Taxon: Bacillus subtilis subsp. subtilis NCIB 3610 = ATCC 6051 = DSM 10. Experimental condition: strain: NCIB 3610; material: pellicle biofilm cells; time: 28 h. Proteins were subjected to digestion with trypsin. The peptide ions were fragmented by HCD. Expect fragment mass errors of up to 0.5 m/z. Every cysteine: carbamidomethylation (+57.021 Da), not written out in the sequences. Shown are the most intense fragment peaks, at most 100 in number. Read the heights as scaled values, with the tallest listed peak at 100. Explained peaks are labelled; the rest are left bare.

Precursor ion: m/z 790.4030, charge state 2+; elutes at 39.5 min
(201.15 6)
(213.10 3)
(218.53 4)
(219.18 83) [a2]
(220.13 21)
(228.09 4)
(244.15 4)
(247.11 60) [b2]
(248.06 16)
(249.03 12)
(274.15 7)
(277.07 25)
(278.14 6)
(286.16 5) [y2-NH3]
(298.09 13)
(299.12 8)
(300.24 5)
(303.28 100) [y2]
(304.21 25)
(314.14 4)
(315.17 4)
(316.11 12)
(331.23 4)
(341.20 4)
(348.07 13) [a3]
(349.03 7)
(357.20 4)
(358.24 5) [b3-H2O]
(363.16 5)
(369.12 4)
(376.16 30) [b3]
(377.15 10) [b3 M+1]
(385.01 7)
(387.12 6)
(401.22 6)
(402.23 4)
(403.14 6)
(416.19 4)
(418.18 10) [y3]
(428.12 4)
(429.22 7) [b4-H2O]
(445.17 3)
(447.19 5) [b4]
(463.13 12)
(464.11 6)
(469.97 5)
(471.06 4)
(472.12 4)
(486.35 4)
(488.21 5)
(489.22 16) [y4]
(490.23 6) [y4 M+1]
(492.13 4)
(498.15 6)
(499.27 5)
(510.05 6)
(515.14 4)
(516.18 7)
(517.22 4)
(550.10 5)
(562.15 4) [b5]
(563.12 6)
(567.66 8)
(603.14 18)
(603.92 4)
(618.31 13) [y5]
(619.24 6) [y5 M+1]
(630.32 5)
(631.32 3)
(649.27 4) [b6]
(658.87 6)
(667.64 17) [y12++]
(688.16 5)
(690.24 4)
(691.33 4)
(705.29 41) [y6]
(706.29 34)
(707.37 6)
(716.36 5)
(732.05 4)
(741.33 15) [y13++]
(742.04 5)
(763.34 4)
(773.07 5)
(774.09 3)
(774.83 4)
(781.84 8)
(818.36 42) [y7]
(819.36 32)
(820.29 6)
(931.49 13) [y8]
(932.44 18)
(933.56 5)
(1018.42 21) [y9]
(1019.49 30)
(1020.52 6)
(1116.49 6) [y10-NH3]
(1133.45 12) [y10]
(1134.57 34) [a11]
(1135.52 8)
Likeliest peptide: VFEADSLLSEADKR (99%)
Mods: none | Molecular formula: C68H110N18O25 | Precursor error: +1.6 ppm | Cleavages seen: 12 of 13 | Precursor neutral mass: 1578.791 Da